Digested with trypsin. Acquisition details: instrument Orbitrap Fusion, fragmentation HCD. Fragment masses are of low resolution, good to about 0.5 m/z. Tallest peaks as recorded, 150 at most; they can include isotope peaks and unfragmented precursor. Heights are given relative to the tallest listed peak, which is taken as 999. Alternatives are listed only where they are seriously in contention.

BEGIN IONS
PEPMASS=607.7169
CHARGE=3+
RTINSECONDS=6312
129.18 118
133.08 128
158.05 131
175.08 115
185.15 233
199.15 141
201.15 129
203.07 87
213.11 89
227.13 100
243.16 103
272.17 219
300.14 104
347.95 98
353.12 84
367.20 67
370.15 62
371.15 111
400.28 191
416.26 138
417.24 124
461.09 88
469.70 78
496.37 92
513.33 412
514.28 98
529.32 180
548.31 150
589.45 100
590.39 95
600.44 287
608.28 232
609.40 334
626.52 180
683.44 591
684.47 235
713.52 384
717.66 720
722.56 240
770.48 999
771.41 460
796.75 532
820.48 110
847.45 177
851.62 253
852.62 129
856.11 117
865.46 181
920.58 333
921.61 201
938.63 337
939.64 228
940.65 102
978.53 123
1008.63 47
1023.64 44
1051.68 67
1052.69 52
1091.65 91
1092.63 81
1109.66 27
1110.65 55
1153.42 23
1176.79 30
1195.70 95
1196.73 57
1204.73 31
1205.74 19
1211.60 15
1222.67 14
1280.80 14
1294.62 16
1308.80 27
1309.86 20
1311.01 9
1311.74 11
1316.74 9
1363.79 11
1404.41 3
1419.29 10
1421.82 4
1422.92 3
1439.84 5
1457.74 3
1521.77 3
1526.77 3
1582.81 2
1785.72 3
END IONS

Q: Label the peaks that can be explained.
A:
158.05	y1-NH3
175.08	y1
272.17	y2
400.28	y3
469.70	b8^2+
496.37	b4
513.33	y4
514.28	y4 13C
589.45	b11-H2O^2+
626.52	y5
683.44	y6
684.47	y6 13C
722.56	b6
770.48	y7
771.41	y7 13C
851.62	b7
852.62	b7 13C
920.58	b8-H2O
921.61	b8-H2O 13C
938.63	b8
939.64	b8 13C
1051.68	b9
1052.69	b9 13C
1195.70	b11 or y11-NH3
1308.80	b12
1309.86	b12 13C

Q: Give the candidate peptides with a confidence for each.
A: LRLLLLESISGLLQPR (prob. 0.99)

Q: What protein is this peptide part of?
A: Proline-, glutamic acid- and leucine-rich protein 1 (Pelp1, Q9DBD5), residues 33 to 48.

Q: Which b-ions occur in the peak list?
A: b4, b6, b7, b8, b9 and b12.